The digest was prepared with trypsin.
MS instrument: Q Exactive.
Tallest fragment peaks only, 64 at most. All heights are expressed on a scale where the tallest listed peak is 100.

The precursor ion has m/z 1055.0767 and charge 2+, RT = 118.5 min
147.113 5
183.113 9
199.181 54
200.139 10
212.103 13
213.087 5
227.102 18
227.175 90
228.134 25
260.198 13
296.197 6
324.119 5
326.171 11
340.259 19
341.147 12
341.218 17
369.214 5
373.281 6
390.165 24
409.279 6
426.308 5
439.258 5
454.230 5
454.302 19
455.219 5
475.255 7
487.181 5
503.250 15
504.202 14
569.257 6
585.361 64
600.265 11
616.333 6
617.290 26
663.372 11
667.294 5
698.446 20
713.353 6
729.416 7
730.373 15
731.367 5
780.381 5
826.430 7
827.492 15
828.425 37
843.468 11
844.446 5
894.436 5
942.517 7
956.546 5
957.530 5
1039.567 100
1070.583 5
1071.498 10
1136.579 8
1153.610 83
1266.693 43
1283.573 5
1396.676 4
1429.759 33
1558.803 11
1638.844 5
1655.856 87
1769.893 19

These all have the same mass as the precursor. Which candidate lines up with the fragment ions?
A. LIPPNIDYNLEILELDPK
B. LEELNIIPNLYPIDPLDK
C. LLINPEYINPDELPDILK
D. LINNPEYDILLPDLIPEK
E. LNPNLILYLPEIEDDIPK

(C)
The number of matched b and y ions is 6 for A, 1 for B, 21 for C, 3 for D and 2 for E.

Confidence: 99%
Peaks accounted for: 147.113: y1+, 199.181: a2+, 200.139: internal-IN-CO, 212.103: internal-NP, 213.087: internal-PD, 227.102: internal-PE, 227.175: b2+, 228.134: internal-IN, 260.198: y2+, 326.171: internal-LPD, 340.259: b3+, 341.147: internal-NPE, 341.218: internal-LIN, 373.281: y3+, 390.165: internal-PEY, 426.308: a4+, 439.258: internal-LPDI, 454.230: internal-INPE, 454.302: b4+, 503.250: internal-PEYI, 585.361: y5+, 617.290: internal-PEYIN, 663.372: b6-NH3+, 667.294: internal-PDELPD, 698.446: y6+, 826.430: b7-NH3+, 827.492: y7+, 828.425: y14++, 843.468: b7+, 942.517: y8+, 956.546: b8+, 1039.567: y9+, 1070.583: b9+, 1136.579: y10-NH3+, 1153.610: y10+, 1266.693: y11+, 1429.759: y12+, 1558.803: y13+, 1655.856: y14+, 1769.893: y15+